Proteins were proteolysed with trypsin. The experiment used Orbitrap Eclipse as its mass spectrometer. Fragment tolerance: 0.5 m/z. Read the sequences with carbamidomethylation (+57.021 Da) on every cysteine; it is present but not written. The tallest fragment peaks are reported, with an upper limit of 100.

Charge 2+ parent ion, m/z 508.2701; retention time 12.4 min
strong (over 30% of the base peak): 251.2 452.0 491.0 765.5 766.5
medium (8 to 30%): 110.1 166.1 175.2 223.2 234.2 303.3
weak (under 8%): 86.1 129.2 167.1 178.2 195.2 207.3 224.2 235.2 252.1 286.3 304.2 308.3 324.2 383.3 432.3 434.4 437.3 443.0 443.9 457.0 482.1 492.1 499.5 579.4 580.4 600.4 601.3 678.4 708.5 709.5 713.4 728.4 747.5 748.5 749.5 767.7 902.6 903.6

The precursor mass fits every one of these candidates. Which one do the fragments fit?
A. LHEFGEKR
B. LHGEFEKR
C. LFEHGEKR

B, that is, LHGEFEKR. A count of matched b and y ions gives 9 for A, 13 for B and 6 for C.

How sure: 99%
Peak labels: H immonium = 110.1; y1 = 175.2; a2 = 223.2; b2-NH3 = 234.2; b2 = 251.2; y2 = 303.3; b3 = 308.3; b4 = 437.3; y7++ = 452.0; precursor-H2O++ = 499.5; y4 = 579.4; y4 M+1 = 580.4; y5 = 708.5; y5 M+1 = 709.5; b6 = 713.4; y6-NH3 = 748.5; y6-NH3 M+1 = 749.5; y6 = 765.5; y6 M+1 = 766.5; y7 = 902.6; y7 M+1 = 903.6